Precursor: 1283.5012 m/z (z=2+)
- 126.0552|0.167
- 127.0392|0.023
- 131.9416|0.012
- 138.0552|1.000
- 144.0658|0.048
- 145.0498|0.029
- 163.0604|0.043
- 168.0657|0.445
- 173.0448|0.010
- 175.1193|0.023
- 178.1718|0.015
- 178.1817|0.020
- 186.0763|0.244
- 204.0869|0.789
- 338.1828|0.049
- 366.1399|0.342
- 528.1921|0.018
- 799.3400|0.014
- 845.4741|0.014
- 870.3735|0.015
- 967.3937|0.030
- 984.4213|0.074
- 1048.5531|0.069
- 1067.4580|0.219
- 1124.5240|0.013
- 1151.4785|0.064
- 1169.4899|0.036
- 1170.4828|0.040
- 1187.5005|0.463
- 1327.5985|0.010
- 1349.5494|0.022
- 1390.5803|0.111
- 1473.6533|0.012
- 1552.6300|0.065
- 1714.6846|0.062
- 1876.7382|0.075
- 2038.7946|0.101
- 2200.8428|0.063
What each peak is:
y1 +R	175.1193
y2 +Y	338.1828
y6	799.3400
y7 +A	870.3735
HexNAc fragment	138.0552
HexNAc fragment	144.0658
HexNAc-2H2O	168.0657
HexNAc-H2O	186.0763
HexNAc	204.0869
HexHexNAc	366.1399
Hex2HexNAc	528.1921
Y0	984.4213
Y1	1187.5005
Y2	1390.5803
Y3	1552.6300
Y4	1714.6846
Y5	1876.7382
Hits:
* NASNMEYR plus an N-glycan near 1582 Da; its composition is open (90%)
Neutral mass: 2564.988 Da

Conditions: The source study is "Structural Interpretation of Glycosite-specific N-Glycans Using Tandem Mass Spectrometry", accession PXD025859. Recorded for this sample: organism: Mus musculus; material: brain; treatment: sialidase. The digesting enzyme was trypsin. Fragmentation was carried out by HCD, with Orbitrap Fusion Lumos as the instrument.